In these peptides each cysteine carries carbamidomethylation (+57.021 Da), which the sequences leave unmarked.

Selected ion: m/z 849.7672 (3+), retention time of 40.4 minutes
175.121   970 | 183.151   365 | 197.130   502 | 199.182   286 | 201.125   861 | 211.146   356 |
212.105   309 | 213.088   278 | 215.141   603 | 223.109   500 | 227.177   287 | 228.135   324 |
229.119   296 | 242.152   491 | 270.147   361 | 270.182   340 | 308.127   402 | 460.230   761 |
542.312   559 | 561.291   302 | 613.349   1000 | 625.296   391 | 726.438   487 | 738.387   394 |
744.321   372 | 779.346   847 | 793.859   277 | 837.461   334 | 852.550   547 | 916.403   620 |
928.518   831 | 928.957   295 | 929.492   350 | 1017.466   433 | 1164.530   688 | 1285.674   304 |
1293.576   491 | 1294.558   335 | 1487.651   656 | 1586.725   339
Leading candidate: SLSYGAIGVIVGHEFTHGFDNNGR (very likely, 90%)
Molecular formula: C113H167N33O35; Calculated mass: 2546.2302 Da; Mass error: +19.4 ppm; Measured neutral mass: 2546.280 Da; Order not shown by the fragments: S1-L2, S3-I10, G12-H13, G18-D20, N21-G23
Peak annotations: 175.12 is y1, 460.23 is y4, 779.35 is y7, 916.40 is y8, 1017.47 is y9, 1164.53 is y10, 1293.58 is y11, 1487.65 is y13, 744.32 is y13^2, 1586.73 is y14, 793.86 is y14^2, 201.13 is b2, 270.15 is b3-H2O, 242.15 is GAI internal, 270.18 is IGV internal, 308.13 is SYG internal

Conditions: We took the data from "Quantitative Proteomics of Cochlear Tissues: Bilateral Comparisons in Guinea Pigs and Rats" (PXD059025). Species in the dataset: Rattus norvegicus and Cavia porcellus. Conditions of this sample: run type: fraction series; material: cochlea (whole tissue); health: healthy; extract: SDS-PAGE in-gel trypsin digest; fraction: gel slice 2. Peptides were generated by digestion with trypsin. The peptide ions were fragmented by HCD; the mass spectrometer was Q Exactive.